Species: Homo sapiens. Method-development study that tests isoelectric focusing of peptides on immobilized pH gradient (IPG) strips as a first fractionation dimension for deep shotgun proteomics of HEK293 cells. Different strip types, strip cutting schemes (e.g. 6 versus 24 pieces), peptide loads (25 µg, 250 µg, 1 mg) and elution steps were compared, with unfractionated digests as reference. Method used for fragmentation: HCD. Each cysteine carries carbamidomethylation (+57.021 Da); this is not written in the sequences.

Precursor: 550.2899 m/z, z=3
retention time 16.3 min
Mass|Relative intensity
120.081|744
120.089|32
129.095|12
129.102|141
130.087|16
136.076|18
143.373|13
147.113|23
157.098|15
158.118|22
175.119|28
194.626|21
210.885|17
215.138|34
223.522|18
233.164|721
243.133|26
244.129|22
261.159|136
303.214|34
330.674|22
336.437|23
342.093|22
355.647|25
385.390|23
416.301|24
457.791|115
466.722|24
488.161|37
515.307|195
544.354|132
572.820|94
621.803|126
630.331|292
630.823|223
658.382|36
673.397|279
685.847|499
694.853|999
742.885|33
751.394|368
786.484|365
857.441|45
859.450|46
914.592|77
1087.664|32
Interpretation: FLEDDDKLEQIRK, almost certain
Modified residues: none | Error: +0.6 ppm | Explained intensity: 85% | Bond coverage: 12 of 12 | Protein: Tryptophan--tRNA ligase, cytoplasmic (WARS1, P23381) | Residues: 406-418 | Species: Homo sapiens
Peaks accounted for:
- 120.081: F immonium
- 129.102: y1-H2O
- 130.087: y1-NH3
- 147.113: y1
- 215.138: internal LE-CO
- 233.164: a2
- 243.133: internal LE
- 244.129: internal DK
- 261.159: b2
- 303.214: y2
- 416.301: y3
- 457.791: y7++
- 515.307: y8++
- 544.354: y4
- 572.820: y9++
- 630.331: y10++
- 673.397: y5
- 685.847: y11-H2O++
- 694.853: y11++
- 751.394: y12++
- 786.484: y6
- 914.592: y7